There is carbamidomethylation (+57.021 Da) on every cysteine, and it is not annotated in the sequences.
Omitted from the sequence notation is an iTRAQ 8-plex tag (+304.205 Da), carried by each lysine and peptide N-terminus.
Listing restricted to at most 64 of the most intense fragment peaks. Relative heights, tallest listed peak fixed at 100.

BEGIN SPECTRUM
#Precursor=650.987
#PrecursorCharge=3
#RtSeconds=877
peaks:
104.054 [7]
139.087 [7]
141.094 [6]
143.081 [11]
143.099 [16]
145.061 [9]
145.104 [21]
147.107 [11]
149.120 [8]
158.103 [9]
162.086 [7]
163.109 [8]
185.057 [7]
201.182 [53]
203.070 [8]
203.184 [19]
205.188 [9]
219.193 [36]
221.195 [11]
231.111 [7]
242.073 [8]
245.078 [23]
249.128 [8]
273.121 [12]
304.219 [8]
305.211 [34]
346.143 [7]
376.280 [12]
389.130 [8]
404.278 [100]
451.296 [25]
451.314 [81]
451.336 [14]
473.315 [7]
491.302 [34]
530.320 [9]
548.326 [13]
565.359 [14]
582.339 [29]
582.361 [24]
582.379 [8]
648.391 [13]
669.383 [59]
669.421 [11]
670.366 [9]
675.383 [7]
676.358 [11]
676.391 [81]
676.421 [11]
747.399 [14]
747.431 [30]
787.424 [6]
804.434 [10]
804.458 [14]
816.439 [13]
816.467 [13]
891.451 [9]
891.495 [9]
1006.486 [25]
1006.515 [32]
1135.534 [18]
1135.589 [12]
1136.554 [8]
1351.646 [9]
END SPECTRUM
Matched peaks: 451.314 is y1, 582.361 is y2, 669.383 is y3, 816.467 is y4, 404.278 is b1, 548.326 is b3, 676.391 is b4, 747.431 is b5, 804.458 is b6, 891.495 is b7, 1006.515 is b8, 1135.534 is b9, 530.320 is b3-H2O, 787.424 is b6-NH3, 1351.646 is b11-H2O, 376.280 is a1, 145.061 is internal SG, 245.078 is internal DE, 273.121 is internal SGQ, 389.130 is internal GSDE, 104.054 is imm M, 305.211 is intact tag
Best match: VSGQAGSDEFSMK - near certain
Modified residues: only the fixed ones; Chemical formula: C69[13C]14H135N21[15N]2O28S; Theoretical neutral mass: 1949.9978 Da; Observed mass: 1949.939 Da

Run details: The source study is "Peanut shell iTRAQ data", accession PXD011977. This sample is of Arachis hypogaea origin. Conditions of this sample: run type: fraction series; material: shell; extract: high-pH reversed-phase peptide fraction; itraq channels: mixed treatment conditions. The protease here was trypsin. Run on TripleTOF 5600.